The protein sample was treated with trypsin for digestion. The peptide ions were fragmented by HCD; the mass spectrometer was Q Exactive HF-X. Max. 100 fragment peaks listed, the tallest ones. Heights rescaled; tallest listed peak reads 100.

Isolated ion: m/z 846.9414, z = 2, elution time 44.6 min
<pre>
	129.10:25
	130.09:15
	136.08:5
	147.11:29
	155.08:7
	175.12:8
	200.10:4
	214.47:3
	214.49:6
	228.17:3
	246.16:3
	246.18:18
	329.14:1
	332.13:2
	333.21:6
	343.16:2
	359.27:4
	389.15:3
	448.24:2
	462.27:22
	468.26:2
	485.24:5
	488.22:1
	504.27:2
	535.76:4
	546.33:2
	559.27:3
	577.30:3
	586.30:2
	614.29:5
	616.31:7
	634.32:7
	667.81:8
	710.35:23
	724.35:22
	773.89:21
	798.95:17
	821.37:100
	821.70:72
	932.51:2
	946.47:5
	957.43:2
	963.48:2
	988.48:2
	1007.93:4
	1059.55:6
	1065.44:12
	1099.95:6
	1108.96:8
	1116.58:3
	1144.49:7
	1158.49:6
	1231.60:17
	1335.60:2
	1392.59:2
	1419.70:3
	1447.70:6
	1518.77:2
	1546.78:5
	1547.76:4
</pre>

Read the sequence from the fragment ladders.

With m/z 846.9414 and charge 2+, the precursor has a neutral mass of 1691.868 Da.

The y series goes from the C-terminus, and its starting value is water plus a proton (19.018):
y1 147.11: +128.09 = K
y2 246.18: +99.07 = V
y3 359.27: +113.09 = L/I
y4 462.27: +103.00 = C
y5 577.30: +115.03 = D
y6 634.32: +57.02 = G
y? 932.51: +298.19 = an unread stretch
Beyond the last y ion, up to the whole peptide (MH+): 760.37 = an unread stretch

b ladder, starting at 1.007 for a proton, read from the N-terminus:
b? 200.10: +199.09 = perhaps A + Q (order unknown)
b? 329.14: +129.04 = E
b? 485.24: +156.10 = R
b? 614.29: +129.05 = E
b? 946.47: +332.18 = an unread stretch
b? 1059.55: +113.08 = L/I
b? 1116.58: +57.03 = G
b? 1231.60: +115.02 = D
b? 1447.70: +216.10 = perhaps C + L/I (order unknown)
b? 1546.78: +99.08 = V
What is left from the last b ion to MH+ less water: 128.08 = K

The complement of y 932.51 lies 147.08 from b 614.29: F
The complement of y 932.51 lies 185.10 from b 946.47: perhaps A + N, or G + K, or G + Q (order unknown)

Putting the steps together: [gap 199.09]EREF[gap 185.10]LGDCLVK. This is not a full sequence. Any L could be I.

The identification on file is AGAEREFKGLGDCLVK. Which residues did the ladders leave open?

AGA accounts for the 199.09 gap (calc. 199.096).
KG accounts for the 185.10 gap (calc. 185.116).
The whole peptide comes to 1691.866 Da, against 1691.868 measured.

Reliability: confident, 99%
Matched peaks: y1-H2O (129.10), y1-NH3 (130.09), y1 (147.11), b3 (200.10), y2-H2O (228.17), y2 (246.18), b4 (329.14), DCL internal (332.13), GLGD internal (343.16), y3 (359.27), LGDC internal (389.15), y4 (462.27), b5 (485.24), y5 (577.30), b6 (614.29), b12++ (616.31), y6 (634.32), b13++ (667.81), b14++ (724.35), b15++ (773.89), y9 (932.51), b9 (946.47), b10 (1059.55), b11 (1116.58), b12 (1231.60), a14 (1419.70), b14 (1447.70), a15 (1518.77), b15 (1546.78)